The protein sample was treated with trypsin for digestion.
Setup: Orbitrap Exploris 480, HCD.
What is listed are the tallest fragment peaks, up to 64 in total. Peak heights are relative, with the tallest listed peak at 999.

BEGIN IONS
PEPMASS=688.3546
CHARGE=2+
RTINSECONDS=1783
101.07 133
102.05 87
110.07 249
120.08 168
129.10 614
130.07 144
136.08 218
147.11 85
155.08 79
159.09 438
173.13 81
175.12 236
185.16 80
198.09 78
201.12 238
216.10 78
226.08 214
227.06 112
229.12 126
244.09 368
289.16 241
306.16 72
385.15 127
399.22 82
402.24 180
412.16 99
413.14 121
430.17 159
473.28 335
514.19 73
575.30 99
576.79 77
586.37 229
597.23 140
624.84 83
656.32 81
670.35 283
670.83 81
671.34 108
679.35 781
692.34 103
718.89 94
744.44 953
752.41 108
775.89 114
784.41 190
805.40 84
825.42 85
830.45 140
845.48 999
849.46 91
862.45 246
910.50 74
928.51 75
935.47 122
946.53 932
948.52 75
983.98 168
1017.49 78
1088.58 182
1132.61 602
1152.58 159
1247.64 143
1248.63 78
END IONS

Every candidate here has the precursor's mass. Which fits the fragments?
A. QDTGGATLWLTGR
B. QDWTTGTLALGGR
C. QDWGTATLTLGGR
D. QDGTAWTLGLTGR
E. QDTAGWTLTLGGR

(B)
A count of matched b and y ions gives 4 for A, 12 for B, 8 for C, 4 for D and 6 for E.

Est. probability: 99%
Annotation: 845.48 (y9), 744.44 (y8), 946.53 (y10), 679.35 (prec-H2O++), 1132.61 (y11), 159.09 (imm W), 244.09 (b2), 473.28 (y5), 289.16 (y3), 175.12 (y1), 586.37 (y6), 226.08 (b2-H2O), 402.24 (y4), 430.17 (b3), 1247.64 (y12), 101.07 (a1), 413.14 (b3-NH3), 227.06 (b2-NH3), 412.16 (b3-H2O), 216.10 (a2), 514.19 (b4-NH3)